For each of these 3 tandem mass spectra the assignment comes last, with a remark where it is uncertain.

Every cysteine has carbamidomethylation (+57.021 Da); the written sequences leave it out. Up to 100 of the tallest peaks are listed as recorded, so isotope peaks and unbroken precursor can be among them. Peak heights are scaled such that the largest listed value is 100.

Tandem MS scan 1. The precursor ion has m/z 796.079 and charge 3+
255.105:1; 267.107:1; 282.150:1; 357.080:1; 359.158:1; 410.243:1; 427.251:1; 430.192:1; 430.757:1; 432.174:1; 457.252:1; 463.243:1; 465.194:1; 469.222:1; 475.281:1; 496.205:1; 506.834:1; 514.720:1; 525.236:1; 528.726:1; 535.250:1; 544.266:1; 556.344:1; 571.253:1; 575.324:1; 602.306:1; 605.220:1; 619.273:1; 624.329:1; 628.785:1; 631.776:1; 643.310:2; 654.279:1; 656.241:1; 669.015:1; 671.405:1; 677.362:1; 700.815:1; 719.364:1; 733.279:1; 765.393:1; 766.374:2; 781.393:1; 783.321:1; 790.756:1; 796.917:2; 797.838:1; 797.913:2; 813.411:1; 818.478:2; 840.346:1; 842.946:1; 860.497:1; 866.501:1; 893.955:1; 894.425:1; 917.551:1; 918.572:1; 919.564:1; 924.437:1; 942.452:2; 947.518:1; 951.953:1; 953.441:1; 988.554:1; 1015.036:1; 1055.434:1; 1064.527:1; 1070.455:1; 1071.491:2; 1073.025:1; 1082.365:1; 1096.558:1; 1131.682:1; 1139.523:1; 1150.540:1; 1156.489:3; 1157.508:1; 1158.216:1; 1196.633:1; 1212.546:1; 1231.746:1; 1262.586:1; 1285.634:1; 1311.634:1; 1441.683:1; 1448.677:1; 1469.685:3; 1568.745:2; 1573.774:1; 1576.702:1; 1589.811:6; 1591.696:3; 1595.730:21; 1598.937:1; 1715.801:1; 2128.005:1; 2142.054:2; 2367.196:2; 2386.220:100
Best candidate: ASEAHCHYVTVK(hib)VFADKLPK
P(correct): 0.40
Neutral mass: 2385.215 Da
Peaks accounted for: 671.405 = y6, 818.478 = y7, 917.551 = y8, 1131.682 = y9, 359.158 = b4, 656.241 = b6, 1055.434 = b9, 1156.489 = b10, 1469.685 = b12, 1568.745 = b13, 1715.801 = b14, 619.273 = b11-H2O 2+, 942.452 = b16-H2O 2+, 1441.683 = a12, 2386.220 = precursor

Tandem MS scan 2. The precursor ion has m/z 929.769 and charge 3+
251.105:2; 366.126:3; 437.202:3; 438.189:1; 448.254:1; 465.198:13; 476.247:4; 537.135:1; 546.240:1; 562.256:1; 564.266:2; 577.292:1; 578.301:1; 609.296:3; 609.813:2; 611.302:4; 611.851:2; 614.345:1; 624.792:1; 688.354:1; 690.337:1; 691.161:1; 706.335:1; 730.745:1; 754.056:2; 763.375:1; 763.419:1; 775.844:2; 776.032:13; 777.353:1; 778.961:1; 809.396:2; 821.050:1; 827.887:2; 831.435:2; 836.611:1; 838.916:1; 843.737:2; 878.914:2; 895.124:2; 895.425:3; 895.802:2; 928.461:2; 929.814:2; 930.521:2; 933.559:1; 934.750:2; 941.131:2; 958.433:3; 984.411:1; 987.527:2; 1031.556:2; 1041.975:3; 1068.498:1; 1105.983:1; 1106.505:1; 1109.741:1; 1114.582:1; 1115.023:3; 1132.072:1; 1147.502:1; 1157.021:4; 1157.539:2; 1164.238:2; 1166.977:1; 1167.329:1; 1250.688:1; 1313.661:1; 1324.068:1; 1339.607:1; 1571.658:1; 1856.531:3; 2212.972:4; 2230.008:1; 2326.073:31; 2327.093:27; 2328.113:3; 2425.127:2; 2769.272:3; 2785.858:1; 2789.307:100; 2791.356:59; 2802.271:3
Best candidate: GGFTLTEEYDDK(hib)QPLTSKEEEER
P(correct): 0.25
Not ruled out: GGFTLTEEYDDKQPLTSK(hib)EEEER [0.10]
Neutral mass: 2786.285 Da
Peaks accounted for (top candidate): 562.256 = y4, 609.296 = y10 2+, 895.425 = y14 2+, 1105.983 = y17 2+, 2425.127 = y19, 476.247 = b5, 577.292 = b6, 706.335 = b7, 1147.502 = y18-H2O 2+, 448.254 = a5

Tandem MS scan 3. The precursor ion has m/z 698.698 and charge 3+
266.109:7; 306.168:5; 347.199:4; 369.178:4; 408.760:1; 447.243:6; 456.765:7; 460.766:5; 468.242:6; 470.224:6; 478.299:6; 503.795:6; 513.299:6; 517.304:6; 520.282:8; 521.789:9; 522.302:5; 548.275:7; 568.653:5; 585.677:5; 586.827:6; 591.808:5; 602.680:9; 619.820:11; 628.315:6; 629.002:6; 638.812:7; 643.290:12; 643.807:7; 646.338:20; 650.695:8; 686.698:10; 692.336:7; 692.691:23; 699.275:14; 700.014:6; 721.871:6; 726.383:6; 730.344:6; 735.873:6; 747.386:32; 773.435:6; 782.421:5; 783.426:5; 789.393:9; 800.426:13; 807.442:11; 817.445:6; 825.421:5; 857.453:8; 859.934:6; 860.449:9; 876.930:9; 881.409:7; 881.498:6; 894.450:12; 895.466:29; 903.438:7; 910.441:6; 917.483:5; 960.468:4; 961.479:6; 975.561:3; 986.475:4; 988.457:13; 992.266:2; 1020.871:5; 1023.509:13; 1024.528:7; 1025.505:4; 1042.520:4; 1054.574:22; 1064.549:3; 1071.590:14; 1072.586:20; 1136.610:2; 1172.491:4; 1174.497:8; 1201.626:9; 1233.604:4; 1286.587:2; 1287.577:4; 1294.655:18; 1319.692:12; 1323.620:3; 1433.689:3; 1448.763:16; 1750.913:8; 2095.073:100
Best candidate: SLTHLTFGK(hib)EFTEAVEAK
P(correct): 0.40
Neutral mass: 2093.072 Da
Peaks accounted for: 347.199 = y3, 517.304 = y5, 646.338 = y6, 747.386 = y7, 894.450 = y8, 1023.509 = y9, 1294.655 = y11, 800.426 = b7, 857.453 = b8, 1071.590 = b9, 1448.763 = b12, 789.393 = b13 2+, 782.421 = b7-H2O, 1054.574 = b9-NH3, 591.808 = b10-H2O 2+, 692.691 = precursor-H2O 3+, 548.275 = int(FGK(hib)E)

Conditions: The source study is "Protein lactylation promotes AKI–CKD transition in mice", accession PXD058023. Sample organism: Mus musculus. Protease for the digest: trypsin. The spectra were recorded on timsTOF Pro. Processing: isotope clusters collapsed and converted to charge 1; other peaks left as measured.